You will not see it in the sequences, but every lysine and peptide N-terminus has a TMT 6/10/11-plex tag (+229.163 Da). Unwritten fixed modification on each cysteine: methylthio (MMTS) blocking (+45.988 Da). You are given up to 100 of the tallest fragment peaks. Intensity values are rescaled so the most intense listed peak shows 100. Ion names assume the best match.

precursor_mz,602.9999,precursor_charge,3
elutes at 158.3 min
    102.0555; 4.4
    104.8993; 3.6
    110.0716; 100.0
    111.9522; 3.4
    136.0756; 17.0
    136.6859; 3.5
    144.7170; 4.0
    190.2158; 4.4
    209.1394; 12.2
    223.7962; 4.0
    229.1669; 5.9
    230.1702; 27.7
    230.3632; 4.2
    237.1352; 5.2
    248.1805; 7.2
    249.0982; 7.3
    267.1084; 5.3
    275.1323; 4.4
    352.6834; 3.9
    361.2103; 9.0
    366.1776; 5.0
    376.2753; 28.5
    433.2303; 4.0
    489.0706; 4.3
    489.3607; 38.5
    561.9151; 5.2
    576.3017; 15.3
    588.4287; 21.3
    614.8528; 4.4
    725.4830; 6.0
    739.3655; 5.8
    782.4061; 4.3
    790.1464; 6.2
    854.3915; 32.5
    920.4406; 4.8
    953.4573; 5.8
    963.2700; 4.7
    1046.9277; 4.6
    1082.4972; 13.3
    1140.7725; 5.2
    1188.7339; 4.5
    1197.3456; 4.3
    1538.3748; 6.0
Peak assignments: [(376.28, "y1 +K"), (489.36, "y2 +I"), (588.43, "y3 +V"), (725.48, "y4 +H"), (361.21, "b1 +M"), (576.30, "b3 +TN"), (739.37, "b4 +Y"), (854.39, "b5 +D"), (953.46, "b6 +V"), (1082.50, "b7 +E"), (209.14, "int HV-CO"), (237.14, "int HV"), (249.10, "int EH-H2O"), (267.11, "int EH"), (366.18, "int VEH"), (102.06, "E immonium"), (110.07, "H immonium"), (136.08, "Y immonium"), (230.17, "tag ion")]
Assignment: MTNYDVEHVIK
Conf.: 0.99
Other possibilities: nothing close
PTMs: only the fixed ones; Precursor error: +1.5 ppm; Share of listed intensity explained: 76%; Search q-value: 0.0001; Organism: Oryctolagus cuniculus; Measured neutral mass: 1805.978 Da

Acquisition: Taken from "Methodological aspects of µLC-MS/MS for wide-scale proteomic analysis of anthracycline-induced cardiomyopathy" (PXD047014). The sample comes from Oryctolagus cuniculus. Sample conditions: strain: New Zealand White; material: left ventricular myocardium; tmt channels: daunorubicin-treated and saline control, 3 animals each. The protein sample was treated with trypsin for digestion. The fragmentation method was HCD, and the measurements were made on Q Exactive.